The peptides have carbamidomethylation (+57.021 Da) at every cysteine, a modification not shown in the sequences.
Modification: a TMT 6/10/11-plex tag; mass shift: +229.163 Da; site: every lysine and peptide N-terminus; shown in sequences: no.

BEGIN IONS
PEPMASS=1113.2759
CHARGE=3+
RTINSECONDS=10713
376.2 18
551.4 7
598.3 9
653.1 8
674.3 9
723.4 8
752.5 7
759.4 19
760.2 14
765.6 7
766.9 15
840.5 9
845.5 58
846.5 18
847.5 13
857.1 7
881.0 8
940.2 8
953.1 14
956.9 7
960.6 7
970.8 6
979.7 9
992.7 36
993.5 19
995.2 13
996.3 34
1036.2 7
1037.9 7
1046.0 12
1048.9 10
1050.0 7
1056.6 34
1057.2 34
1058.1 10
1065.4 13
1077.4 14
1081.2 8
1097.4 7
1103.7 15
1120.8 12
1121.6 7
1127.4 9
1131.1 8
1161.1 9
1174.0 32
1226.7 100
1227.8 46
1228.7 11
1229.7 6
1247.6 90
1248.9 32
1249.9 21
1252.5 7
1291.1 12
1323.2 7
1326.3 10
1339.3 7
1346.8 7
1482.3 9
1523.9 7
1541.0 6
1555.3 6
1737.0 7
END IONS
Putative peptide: EASLEPAEAVPTDPVAALVQQFPQLMK
Confidence: highly likely, 90%
Competing matches: n/a
Chemical formula: C145[13C]8H247N33[15N]2O45S; Calculated monoisotopic mass: 3336.8045 Da; Share of listed intensity explained: 62%; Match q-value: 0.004; Protein: Uncharacterized protein (PAPYR_4520, A0ABQ8ULY8); Residues: 105-131; Neutral mass: 3336.806 Da; Peptide ends: one end was not made by the enzyme
Peak identities:
376.2: y1 +K
845.5: y5
992.7: y6 +F
1120.8: y7 +Q
1248.9: y8 +Q
674.3: y9²⁺ +V
766.9: y11²⁺ +AL
759.4: b5
1127.4: b9
1226.7: b10 +V
996.3: b18²⁺
1046.0: b19²⁺ +V
1174.0: b21²⁺ +QQ
1247.6: b22²⁺ +F
1103.7: y7-NH3
1097.4: y18-H2O²⁺
1056.6: b8 or y17²⁺
846.5: y5 isotope
993.5: y6 isotope
1227.8: b10 isotope
1249.9: y8 isotope

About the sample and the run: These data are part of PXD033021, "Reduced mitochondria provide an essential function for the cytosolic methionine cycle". The material is from Paratrimastix pyriformis. Experimental condition: material: cells; tmt channels: differential centrifugation subcellular fractions (LOPIT). The sample was digested using trypsin. Spectra were recorded on Orbitrap Fusion using CID fragmentation. The fragment scans are low resolution (about ±0.5 m/z).